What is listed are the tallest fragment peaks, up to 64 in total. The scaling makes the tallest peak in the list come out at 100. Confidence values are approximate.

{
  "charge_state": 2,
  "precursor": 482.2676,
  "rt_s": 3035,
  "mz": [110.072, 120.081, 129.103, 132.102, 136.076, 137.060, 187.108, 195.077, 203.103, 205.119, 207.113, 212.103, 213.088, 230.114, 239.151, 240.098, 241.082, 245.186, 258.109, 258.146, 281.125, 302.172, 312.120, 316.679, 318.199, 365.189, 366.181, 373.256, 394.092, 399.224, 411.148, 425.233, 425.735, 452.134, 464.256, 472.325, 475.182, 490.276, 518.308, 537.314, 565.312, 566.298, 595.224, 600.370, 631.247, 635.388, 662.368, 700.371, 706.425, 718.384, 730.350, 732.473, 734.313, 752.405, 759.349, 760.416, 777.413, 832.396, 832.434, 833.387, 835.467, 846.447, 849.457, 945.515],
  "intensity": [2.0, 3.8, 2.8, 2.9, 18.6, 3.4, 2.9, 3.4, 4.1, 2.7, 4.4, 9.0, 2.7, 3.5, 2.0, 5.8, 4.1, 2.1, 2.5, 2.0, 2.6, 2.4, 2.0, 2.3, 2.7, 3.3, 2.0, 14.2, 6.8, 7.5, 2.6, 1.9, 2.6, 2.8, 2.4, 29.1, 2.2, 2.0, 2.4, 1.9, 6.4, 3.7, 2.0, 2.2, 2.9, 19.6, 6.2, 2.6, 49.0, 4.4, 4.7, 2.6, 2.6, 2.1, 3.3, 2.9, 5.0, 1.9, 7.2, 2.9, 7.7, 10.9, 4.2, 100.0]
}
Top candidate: QEAYVRVV (0.99)
PTMs: none; Theoretical neutral mass: 962.5185 Da; Precursor error: +2.2 ppm; From protein: Drebrin-like protein (DBNL, Q9UJU6); Position in protein: 13-20; Order taken from the database: R6-V7
Fragment matches: 373.256 y3+; 472.325 y4+; 635.388 y5+; 318.199 y5++; 706.425 y6+; 835.467 y7+; 258.109 b2+; 846.447 b7+; 240.098 b2-H2O+; 241.082 b2-NH3+; 312.120 b3-NH3+; 475.182 b4-NH3+; 730.350 b6-NH3+; 365.189 b6-H2O++; 230.114 a2+; 490.276 internal AYVR; 518.308 internal YVRV; 136.076 immonium Y

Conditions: The sample material stems from Homo sapiens. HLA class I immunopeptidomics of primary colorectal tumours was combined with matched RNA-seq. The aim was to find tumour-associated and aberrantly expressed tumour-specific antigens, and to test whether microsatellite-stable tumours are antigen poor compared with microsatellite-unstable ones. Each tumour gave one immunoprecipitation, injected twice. The sample: material: primary tumor tissue (large intestine); clinical group: mucinous adenocarcinoma; extract: HLA class I peptides (W6/32 immunoprecipitation). The samples were not digested with a protease. The mass spectrometer was Orbitrap Ascend.